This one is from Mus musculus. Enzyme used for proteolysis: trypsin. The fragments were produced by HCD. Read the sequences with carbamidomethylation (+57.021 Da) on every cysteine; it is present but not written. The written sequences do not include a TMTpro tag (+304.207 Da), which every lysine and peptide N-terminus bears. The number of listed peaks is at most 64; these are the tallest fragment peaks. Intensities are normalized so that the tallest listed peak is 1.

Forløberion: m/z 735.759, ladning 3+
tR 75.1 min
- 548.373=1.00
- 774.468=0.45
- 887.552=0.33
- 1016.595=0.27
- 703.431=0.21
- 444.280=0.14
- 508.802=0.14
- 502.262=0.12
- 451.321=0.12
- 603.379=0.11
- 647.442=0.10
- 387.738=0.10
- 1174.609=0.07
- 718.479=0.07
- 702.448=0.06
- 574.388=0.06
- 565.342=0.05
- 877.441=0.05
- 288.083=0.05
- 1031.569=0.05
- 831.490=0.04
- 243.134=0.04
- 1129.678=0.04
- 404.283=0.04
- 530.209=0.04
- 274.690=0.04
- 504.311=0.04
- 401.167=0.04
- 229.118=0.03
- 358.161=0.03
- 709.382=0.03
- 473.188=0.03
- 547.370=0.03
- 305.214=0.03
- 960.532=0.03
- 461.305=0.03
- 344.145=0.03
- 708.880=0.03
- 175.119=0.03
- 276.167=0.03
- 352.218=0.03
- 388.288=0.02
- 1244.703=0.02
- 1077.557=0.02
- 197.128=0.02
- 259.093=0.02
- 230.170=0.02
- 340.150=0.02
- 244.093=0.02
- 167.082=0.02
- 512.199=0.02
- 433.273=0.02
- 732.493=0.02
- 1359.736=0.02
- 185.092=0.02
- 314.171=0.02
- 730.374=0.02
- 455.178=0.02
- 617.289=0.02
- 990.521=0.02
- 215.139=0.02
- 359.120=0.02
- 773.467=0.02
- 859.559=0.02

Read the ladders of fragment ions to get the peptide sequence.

Precursor m/z = 735.759, charge = 3+, neutral mass = 2204.255 Da.

y series, C-terminal residue first, counted from water plus a proton (19.018):
y1 451.321: +432.303 = K(+304.21)
y2 548.373: +97.052 = P
y3 647.442: +99.069 = V
y4 718.479: +71.037 = A
Step from the last y ion to MH+: 1486.78 = residues left unassigned

b ladder, starting at 1.007 for a proton, read from the N-terminus:
b1 404.283: +403.276 = V with the terminal +304.21
b2 461.305: +57.022 = G
b3 574.388: +113.083 = L/I
b4 703.431: +129.043 = E
b5 774.468: +71.037 = A
b6 887.552: +113.084 = L/I
b7 1016.595: +129.043 = E
b8 1129.678: +113.083 = L/I
b9 1244.703: +115.025 = D
b10 1359.736: +115.033 = D

Across the two ladders, b 1359.736 to the complement of y 718.479: 128.05 = perhaps Q, or A + G (order unknown)

These singly charged ions give only part of the sequence: VGLEALELDD[128.05 Da]AVPK. Each L may be isoleucine.

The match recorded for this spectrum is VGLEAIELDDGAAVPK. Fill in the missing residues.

Gap 128.05 -> GA (128.059)
Whole peptide: calculated 2204.255 Da, measured 2204.255.

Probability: 99%
Fragment matches: 451.321 y1+ | 548.373 y2+ | 274.690 y2++ | 647.442 y3+ | 718.479 y4+ | 404.283 b1+ | 461.305 b2+ | 574.388 b3+ | 703.431 b4+ | 774.468 b5+ | 887.552 b6+ | 1016.595 b7+ | 1129.678 b8+ | 1244.703 b9+ | 1359.736 b10+ | 859.559 a6+ | 197.128 int. VP | 215.139 int. LE-CO | 229.118 int. LD | 243.134 int. LE | 244.093 int. DGA | 288.083 int. DDG | 314.171 int. LEA | 340.150 int. ELD-H2O | 344.145 int. LDD | 358.161 int. ELD | 359.120 int. DDGA | 401.167 int. LDDG | 473.188 int. ELDD | 305.214 cleaved tag